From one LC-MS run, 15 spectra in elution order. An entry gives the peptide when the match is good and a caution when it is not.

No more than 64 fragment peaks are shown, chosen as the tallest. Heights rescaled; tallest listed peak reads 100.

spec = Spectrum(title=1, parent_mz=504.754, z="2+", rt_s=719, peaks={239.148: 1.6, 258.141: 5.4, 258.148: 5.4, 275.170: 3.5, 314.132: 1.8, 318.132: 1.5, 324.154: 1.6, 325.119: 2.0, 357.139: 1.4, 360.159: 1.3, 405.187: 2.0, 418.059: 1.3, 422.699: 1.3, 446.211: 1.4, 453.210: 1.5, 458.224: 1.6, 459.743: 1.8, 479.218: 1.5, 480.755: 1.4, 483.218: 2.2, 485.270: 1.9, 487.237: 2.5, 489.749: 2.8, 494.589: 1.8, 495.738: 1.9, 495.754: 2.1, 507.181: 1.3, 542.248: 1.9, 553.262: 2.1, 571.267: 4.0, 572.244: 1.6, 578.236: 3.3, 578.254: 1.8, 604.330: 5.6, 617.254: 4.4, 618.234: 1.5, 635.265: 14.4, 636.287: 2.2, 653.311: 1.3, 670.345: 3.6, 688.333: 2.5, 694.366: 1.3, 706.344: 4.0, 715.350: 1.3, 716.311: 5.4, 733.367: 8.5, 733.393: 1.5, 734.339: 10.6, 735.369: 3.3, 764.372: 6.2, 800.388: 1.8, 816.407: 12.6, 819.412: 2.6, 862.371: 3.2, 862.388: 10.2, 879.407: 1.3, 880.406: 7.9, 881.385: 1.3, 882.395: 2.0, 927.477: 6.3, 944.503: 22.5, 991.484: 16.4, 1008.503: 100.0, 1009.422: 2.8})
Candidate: KM(ox)ETEVQK
Conf.: confident
Bonds covered: 6 of 7 | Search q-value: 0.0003 | Protein match: Ribosome-recycling factor (frr, B8GWS0) | Species: Caulobacter vibrioides
Labelled peaks: y2-NH3 at 258.148, y2 at 275.170, b3 at 405.187, b7-H2O++ at 422.699, internal TEVQ at 458.224, y4-H2O at 485.270, precursor-H2O++ at 495.754, b5-CH4SO at 571.267, y5 at 604.330, b5-H2O at 617.254, b5-NH3 at 618.234, b5 at 635.265, a6 at 706.344, y6-H2O at 715.350, y6 at 733.367, b6 at 734.339, y7-CH4SO at 816.407, b7 at 862.388, y7 at 880.406, precursor at 1008.503

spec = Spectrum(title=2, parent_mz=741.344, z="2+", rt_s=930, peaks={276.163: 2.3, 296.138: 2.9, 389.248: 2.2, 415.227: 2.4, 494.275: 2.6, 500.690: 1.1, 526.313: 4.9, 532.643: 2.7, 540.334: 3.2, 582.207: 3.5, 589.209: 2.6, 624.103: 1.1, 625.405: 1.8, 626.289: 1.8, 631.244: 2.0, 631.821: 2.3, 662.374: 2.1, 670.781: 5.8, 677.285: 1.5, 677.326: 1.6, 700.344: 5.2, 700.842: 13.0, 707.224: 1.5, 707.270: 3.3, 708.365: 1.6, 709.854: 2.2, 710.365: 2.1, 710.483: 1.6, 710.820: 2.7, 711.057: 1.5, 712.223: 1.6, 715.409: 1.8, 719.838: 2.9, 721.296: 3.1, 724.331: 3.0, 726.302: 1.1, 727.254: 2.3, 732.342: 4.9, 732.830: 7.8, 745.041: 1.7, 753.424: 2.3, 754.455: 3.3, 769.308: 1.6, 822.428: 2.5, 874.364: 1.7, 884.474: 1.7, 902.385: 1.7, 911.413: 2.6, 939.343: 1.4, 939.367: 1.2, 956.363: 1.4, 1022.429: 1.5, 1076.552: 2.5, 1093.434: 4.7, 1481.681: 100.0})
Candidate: EM(ox)EGHEQVHLTR
Conf.: probable
Bonds covered: 5 of 11 | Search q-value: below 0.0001 | Protein match: 3-demethoxyubiquinol 3-hydroxylase (coq7, A0A0H3C8N7) | Species: Caulobacter vibrioides
Labelled peaks: y2 at 276.163, y3 at 389.248, y4 at 526.313, b5-H2O at 582.207, precursor-H2O++ at 732.342, precursor-NH3++ at 732.830, y6 at 753.424, b8-NH3 at 939.343, b8 at 956.363, y9 at 1076.552, b9 at 1093.434

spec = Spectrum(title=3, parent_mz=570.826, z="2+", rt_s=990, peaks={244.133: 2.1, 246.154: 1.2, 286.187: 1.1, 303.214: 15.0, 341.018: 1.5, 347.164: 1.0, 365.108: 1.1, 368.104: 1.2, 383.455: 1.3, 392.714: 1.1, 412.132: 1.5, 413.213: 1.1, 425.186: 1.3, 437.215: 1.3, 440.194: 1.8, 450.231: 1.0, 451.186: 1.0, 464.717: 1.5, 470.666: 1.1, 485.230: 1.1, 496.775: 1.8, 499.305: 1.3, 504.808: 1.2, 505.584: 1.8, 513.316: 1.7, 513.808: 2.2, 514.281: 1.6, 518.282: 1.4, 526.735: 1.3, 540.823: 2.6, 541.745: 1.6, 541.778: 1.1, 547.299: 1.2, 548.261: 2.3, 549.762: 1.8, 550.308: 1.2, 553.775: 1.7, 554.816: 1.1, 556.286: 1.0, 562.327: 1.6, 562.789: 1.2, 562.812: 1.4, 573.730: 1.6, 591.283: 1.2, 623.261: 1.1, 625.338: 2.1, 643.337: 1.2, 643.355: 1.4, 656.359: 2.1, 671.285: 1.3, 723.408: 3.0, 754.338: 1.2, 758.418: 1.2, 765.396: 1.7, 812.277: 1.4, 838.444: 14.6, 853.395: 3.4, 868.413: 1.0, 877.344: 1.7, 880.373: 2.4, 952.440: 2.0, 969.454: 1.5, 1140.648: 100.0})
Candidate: DLIRPAGDKR
Conf.: probable
Bonds covered: 3 of 9 | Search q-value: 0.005 | Protein match: ArsR-family transcriptional regulator (CCNA_03166, A0A0H3CCF6) | Species: Caulobacter vibrioides
Labelled peaks: y2-NH3 at 286.187, y2 at 303.214, y9-NH3++ at 504.808, y9++ at 513.316, y6-H2O at 625.338, y6 at 643.355, b8 at 838.444, precursor at 1140.648

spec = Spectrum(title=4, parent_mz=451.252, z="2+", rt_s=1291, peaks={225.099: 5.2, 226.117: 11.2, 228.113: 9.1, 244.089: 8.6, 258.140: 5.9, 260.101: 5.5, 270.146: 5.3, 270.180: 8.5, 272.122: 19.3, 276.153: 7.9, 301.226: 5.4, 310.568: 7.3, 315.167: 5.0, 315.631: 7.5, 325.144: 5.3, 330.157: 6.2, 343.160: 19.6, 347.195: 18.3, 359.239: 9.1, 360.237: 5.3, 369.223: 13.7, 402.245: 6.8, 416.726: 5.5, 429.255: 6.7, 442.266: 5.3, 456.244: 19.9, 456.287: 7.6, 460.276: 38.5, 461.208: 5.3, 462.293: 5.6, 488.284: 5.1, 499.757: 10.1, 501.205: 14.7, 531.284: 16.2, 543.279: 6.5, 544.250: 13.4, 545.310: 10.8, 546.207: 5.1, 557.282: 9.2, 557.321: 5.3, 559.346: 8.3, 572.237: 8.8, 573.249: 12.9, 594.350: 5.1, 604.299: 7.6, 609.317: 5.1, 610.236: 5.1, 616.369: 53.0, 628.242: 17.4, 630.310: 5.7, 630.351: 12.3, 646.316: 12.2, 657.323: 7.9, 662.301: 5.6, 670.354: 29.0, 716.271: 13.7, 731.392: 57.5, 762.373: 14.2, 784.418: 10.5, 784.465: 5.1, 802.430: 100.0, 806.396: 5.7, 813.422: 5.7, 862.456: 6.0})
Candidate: VADGVLAEK
Conf.: confident
Bonds covered: 7 of 8 | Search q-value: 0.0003 | Protein match: carbonic anhydrase (CCNA_03687, A0A0H3CE14) | Species: Caulobacter vibrioides
Labelled peaks: a3 at 258.140, internal GVL at 270.180, internal DGV at 272.122, y2 at 276.153, a4 at 315.167, b4 at 343.160, y3 at 347.195, y4-H2O at 442.266, y4 at 460.276, y5 at 559.346, y6 at 616.369, y7 at 731.392, y8-H2O at 784.418, y8 at 802.430

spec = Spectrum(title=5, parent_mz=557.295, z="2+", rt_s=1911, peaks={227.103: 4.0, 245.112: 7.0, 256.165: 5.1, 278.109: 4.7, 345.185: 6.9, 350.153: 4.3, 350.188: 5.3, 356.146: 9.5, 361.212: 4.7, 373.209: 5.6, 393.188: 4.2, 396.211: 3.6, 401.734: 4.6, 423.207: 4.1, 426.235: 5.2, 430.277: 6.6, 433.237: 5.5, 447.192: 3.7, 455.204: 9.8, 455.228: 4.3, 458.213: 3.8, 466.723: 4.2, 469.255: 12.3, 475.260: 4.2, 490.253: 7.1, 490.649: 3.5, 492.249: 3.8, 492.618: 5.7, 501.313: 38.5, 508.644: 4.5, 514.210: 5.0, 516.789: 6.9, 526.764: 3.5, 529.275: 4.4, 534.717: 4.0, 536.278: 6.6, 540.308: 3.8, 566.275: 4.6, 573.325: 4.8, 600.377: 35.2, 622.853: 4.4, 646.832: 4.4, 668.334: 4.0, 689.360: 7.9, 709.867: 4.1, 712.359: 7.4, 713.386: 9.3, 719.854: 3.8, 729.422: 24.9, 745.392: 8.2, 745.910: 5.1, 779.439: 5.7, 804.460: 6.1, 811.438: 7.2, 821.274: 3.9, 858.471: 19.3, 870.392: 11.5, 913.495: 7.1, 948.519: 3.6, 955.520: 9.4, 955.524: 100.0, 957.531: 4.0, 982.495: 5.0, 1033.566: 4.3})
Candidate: ASPEEVAAALR
Conf.: confident
Bonds covered: 6 of 10 | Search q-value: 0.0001 | Protein match: SDR pteridine reductase (CCNA_00422, A0A0H3C5D6) | Species: Caulobacter vibrioides
Labelled peaks: internal AAL at 256.165, internal PEE at 356.146, y4 at 430.277, y9-H2O++ at 469.255, y5 at 501.313, b5 at 514.210, y6 at 600.377, y7 at 729.422, y8 at 858.471, y9 at 955.520

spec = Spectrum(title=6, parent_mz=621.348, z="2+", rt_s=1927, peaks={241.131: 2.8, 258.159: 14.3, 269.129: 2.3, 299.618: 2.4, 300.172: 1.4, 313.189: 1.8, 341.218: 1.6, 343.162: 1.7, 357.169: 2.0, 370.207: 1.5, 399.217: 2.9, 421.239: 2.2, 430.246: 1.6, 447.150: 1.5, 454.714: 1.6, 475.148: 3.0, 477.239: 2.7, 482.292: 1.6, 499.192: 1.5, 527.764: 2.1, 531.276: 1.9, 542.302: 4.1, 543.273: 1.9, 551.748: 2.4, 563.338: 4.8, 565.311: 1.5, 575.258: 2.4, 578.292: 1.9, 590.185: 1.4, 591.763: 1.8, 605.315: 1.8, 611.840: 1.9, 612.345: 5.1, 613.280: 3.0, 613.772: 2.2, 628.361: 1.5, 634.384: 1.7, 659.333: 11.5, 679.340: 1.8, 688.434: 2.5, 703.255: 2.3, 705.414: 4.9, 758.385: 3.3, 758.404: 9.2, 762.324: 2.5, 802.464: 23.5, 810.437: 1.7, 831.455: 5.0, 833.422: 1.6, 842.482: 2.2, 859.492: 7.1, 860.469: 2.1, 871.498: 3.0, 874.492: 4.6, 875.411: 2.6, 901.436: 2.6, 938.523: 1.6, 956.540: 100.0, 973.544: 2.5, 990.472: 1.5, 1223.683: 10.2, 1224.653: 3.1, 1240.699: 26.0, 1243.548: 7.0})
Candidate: WVPGPAATTTLK
Conf.: confident
Bonds covered: 6 of 11 | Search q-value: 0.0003 | Protein match: M28 Zn-Peptidase (CCNA_00933, A0A0H3C4Z2) | Species: Caulobacter vibrioides
Labelled peaks: a2 at 258.159, y9-H2O++ at 421.239, y9++ at 430.246, internal PAATTT at 543.273, y5 at 563.338, precursor-H2O++ at 612.345, y6 at 634.384, y7 at 705.414, y8 at 802.464, y9 at 859.492, y10-H2O at 938.523, y10 at 956.540

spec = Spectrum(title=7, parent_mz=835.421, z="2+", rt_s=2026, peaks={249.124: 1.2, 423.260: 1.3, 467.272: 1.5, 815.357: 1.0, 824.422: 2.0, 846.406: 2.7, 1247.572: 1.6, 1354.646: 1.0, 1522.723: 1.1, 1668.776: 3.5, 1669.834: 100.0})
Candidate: GGRPVTYDWSGAYLK
Conf.: possible
Labelled peaks: y3 at 423.260, b5 at 467.272, y7 at 824.422, b8 at 846.406, b12 at 1247.572, precursor at 1669.834

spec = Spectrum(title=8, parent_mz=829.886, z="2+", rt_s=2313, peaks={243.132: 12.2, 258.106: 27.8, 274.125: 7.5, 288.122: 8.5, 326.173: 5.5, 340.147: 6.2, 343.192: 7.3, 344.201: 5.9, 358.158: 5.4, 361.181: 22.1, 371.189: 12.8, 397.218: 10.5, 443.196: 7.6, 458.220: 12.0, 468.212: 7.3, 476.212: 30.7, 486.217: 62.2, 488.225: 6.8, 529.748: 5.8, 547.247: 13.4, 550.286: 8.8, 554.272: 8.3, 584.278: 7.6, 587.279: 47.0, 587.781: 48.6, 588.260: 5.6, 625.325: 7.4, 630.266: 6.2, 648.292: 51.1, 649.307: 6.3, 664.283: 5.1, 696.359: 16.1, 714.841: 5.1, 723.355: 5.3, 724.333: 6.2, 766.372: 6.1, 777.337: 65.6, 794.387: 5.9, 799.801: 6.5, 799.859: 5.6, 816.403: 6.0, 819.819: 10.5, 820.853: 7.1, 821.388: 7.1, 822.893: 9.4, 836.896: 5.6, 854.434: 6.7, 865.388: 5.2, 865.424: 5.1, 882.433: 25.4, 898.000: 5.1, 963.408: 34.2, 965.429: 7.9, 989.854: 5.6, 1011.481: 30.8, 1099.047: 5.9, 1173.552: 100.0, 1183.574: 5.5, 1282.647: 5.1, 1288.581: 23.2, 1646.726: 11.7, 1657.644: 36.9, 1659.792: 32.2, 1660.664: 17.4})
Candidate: GAELDPLWETADADR
Conf.: confident
Bonds covered: 9 of 14 | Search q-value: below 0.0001 | Protein match: Membrane alanine aminopeptidase (CCNA_01202, A0A0H3C5Y0) | Species: Caulobacter vibrioides
Labelled peaks: internal EL at 243.132, b3 at 258.106, internal LDP at 326.173, internal ELD-H2O at 340.147, internal ELD at 358.158, y3 at 361.181, b4 at 371.189, a5 at 458.220, b5-H2O at 468.212, y4 at 476.212, b5 at 486.217, y9-H2O++ at 529.748, y5 at 547.247, y10++ at 587.279, y10++ M+1 at 587.781, y6 at 648.292, b7 at 696.359, y7 at 777.337, precursor-NH3++ at 821.388, a8 at 854.434, b8 at 882.433, y8 at 963.408, b9 at 1011.481, y10 at 1173.552, b11 at 1183.574, y11 at 1288.581

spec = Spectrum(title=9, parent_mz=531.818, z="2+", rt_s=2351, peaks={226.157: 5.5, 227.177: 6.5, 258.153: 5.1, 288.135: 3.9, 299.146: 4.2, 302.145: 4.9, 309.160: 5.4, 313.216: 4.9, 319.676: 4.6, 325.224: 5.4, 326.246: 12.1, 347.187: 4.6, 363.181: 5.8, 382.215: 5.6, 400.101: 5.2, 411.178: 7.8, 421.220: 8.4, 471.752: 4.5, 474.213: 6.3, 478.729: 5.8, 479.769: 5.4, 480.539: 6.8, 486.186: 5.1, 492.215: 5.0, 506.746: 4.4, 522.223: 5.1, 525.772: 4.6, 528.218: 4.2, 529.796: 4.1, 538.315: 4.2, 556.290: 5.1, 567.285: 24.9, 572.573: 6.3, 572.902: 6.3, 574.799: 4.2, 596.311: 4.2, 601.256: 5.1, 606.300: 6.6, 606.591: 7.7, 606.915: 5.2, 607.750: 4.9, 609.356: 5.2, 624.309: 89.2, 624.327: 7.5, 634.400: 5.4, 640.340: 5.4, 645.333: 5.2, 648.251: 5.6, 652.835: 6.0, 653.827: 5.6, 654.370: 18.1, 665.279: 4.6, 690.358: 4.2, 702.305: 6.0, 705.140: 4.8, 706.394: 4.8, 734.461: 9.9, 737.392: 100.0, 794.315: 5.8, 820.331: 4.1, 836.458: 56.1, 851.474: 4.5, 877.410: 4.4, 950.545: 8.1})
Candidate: LLVIGFTSGR
Conf.: probable
Bonds covered: 4 of 9 | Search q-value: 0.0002 | Protein match: Quinone oxidoreductase (CCNA_00809, A0A0H3C6C3) | Species: Caulobacter vibrioides
Labelled peaks: b2 at 227.177, y3-NH3 at 302.145, b3 at 326.246, y5 at 567.285, y6-H2O at 606.300, y6 at 624.309, y7 at 737.392, y8 at 836.458

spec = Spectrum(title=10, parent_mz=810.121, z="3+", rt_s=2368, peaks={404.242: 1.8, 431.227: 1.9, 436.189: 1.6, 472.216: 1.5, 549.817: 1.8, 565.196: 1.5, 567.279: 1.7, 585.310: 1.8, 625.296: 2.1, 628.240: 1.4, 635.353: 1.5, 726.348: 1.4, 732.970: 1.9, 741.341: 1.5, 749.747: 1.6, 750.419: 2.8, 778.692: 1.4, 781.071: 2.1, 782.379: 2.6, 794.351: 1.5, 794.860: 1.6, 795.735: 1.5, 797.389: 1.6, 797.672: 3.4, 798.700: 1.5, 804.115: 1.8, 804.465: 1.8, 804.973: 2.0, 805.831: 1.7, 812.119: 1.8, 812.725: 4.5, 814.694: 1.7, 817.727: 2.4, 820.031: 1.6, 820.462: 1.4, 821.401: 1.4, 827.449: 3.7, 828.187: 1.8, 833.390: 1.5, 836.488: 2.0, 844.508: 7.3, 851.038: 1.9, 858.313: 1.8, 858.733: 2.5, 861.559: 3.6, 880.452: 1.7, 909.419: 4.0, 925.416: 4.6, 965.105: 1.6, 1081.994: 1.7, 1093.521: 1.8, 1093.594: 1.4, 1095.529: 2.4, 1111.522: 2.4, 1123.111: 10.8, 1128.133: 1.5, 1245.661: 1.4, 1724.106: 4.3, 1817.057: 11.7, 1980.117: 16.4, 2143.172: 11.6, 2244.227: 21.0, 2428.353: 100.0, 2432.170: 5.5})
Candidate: ALTYYEPGLRPVLKPHGFLTR
Conf.: probable
Bonds covered: 6 of 20 | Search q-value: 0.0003 | Protein match: Small ribosomal subunit protein uS9 (rpsI, B8H554) | Species: Caulobacter vibrioides
Labelled peaks: b4-H2O at 431.227, b6 at 741.341, precursor-H2O+++ at 804.115, y7 at 827.449, y15++ at 844.508, y16 at 1817.057, y17 at 1980.117, y18 at 2143.172, y19 at 2244.227, precursor at 2428.353

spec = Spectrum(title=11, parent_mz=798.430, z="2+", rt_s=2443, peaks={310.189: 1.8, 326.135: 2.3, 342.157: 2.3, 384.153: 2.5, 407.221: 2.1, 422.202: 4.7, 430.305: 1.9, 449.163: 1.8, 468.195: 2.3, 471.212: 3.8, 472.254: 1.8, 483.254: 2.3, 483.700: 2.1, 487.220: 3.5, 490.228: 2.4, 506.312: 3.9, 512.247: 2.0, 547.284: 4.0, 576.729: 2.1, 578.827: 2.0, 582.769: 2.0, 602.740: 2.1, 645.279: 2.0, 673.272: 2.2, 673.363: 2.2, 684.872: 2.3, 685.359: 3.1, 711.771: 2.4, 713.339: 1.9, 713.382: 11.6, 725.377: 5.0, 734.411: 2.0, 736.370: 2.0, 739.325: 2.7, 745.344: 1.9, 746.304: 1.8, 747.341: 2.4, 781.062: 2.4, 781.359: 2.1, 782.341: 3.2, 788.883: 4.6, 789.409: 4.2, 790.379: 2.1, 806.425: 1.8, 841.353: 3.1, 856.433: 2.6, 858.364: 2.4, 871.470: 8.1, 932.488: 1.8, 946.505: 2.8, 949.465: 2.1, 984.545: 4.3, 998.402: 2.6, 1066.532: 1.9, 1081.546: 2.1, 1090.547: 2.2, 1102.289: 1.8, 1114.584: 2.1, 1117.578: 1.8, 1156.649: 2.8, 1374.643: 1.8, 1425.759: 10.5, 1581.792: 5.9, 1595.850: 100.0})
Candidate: GIGPDATIHLDFALR
Conf.: confident
Bonds covered: 7 of 14 | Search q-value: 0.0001 | Protein match: Adenylosuccinate lyase (CCNA_02572, A0A0H3CCG5) | Species: Caulobacter vibrioides
Labelled peaks: b5-H2O at 422.202, y4 at 506.312, y10++ at 578.827, y12++ at 684.872, y13++ at 713.382, b8 at 725.377, y6 at 734.411, y7 at 871.470, y8 at 984.545, b11 at 1090.547, y10 at 1156.649, y13 at 1425.759, precursor at 1595.850

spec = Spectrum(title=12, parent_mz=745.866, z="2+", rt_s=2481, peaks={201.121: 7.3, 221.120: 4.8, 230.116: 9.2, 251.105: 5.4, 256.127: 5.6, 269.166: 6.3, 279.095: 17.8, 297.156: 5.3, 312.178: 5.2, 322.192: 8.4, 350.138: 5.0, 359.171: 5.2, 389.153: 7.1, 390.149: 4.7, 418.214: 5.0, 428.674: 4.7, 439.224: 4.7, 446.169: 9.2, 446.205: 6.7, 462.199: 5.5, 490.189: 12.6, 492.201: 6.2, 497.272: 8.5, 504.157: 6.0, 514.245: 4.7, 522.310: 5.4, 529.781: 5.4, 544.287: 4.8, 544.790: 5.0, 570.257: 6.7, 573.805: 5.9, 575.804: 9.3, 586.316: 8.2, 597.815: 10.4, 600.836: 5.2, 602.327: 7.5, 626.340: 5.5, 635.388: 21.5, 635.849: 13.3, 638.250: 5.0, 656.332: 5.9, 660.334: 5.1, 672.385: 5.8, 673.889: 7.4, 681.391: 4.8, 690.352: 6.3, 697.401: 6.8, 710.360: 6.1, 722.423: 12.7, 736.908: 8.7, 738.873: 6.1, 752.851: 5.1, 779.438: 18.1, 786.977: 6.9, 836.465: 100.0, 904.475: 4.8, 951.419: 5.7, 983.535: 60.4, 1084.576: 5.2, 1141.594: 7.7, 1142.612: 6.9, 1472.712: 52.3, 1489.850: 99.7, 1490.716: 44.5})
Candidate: YDAGTFGGSISLFR
Conf.: confident
Bonds covered: 10 of 13 | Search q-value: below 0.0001 | Protein match: TonB-dependent receptor (CCNA_03023, A0A0H3CAJ6) | Species: Caulobacter vibrioides
Labelled peaks: internal AGT at 230.116, a2 at 251.105, b2 at 279.095, y2 at 322.192, b3 at 350.138, b4-H2O at 389.153, b5-H2O at 490.189, y4 at 522.310, y12-H2O++ at 597.815, y5 at 635.388, y6 at 722.423, y7 at 779.438, y8 at 836.465, b10-H2O at 951.419, y9 at 983.535, y10 at 1084.576, y11 at 1141.594

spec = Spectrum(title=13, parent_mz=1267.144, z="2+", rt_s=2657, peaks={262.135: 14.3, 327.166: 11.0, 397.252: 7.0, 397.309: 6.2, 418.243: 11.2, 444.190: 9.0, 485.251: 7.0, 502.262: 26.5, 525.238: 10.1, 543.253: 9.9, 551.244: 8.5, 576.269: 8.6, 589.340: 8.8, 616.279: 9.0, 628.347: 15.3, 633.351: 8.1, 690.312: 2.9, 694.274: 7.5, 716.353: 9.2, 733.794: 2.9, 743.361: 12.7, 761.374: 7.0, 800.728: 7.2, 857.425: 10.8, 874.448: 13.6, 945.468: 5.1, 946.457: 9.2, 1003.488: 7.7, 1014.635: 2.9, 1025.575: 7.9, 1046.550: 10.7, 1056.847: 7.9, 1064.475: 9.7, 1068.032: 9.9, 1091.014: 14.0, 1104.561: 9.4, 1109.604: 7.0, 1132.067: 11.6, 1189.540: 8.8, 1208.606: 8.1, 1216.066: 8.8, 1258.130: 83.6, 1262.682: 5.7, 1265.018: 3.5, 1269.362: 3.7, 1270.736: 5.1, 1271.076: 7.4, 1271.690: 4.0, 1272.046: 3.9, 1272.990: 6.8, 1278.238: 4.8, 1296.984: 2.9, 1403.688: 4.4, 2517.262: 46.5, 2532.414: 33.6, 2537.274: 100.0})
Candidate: EQWVFALEKPFNVTLDNPGSNK
Conf.: probable
Bonds covered: 7 of 21 | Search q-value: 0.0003 | Protein match: Uncharacterized protein (CCNA_03557, A0A0H3CBW5) | Species: Caulobacter vibrioides
Labelled peaks: b3 at 444.190, y5 at 502.262, b4-H2O at 525.238, b4 at 543.253, b6-H2O at 743.361, b6 at 761.374, b7-NH3 at 857.425, b7 at 874.448, y9 at 945.468, b8 at 1003.488, precursor-H2O++ at 1258.130

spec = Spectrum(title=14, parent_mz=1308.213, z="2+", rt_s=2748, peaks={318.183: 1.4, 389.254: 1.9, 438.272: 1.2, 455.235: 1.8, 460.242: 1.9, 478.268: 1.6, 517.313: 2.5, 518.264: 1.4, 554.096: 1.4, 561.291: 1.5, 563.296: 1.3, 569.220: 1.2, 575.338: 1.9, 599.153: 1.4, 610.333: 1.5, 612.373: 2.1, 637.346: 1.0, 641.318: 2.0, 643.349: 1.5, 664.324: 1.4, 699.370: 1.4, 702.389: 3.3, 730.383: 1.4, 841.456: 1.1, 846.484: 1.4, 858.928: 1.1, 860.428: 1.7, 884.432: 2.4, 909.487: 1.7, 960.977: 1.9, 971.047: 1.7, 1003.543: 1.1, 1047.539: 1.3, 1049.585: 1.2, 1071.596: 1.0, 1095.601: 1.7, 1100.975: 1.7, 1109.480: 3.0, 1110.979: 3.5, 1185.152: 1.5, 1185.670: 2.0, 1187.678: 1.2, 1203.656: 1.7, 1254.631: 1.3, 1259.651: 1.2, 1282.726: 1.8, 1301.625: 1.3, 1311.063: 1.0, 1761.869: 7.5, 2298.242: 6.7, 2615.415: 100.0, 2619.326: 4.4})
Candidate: FVAPFPAEVLSAQALATSIGGAGATLR
Conf.: probable
Bonds covered: 9 of 26 | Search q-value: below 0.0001 | Protein match: TonB-dependent receptor SucA (CCNA_01194, A0A0H3C7C3) | Species: Caulobacter vibrioides
Labelled peaks: b3 at 318.183, y3 at 389.254, y5 at 517.313, y8 at 702.389, b7 at 730.383, y11 at 1003.543, b10 at 1071.596, y25++ at 1185.152, y13 at 1187.678, y24 at 2298.242, precursor at 2615.415

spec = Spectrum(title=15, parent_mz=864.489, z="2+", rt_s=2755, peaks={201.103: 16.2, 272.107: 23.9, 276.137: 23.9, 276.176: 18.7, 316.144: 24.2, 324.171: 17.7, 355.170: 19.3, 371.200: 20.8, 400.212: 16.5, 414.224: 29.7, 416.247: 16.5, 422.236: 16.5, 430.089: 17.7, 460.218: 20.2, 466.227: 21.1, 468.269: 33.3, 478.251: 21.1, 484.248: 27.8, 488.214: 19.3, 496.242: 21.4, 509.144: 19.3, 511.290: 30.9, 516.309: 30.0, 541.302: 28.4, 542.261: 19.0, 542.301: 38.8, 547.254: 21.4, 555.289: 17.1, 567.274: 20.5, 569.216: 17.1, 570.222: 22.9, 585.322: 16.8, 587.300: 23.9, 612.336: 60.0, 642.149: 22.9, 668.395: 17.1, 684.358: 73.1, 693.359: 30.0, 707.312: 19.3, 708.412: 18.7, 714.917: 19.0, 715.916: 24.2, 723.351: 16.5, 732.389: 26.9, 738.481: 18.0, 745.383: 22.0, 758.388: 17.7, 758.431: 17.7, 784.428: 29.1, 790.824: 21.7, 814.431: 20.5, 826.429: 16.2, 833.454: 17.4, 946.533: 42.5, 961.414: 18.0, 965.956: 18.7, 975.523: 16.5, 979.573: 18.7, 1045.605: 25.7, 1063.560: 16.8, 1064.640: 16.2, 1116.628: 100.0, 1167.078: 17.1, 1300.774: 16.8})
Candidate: EAVQLAAVLTALEMLR
Conf.: probable
Bonds covered: 7 of 15 | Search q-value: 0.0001 | Protein match: Competence/damage-inducible protein CinA (CCNA_01811, A0A0H3C959) | Species: Caulobacter vibrioides
Labelled peaks: b5 at 541.302, b6 at 612.336, y13++ at 714.917, y7 at 833.454, y8 at 946.533, y9 at 1045.605, y10 at 1116.628, y12 at 1300.774

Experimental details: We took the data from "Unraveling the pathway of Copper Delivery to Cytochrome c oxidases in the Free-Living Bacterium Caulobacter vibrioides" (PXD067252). In terms of species, the sample is from Caulobacter vibrioides NA1000. Digestion protease: trypsin. Instrument used: timsTOF Pro.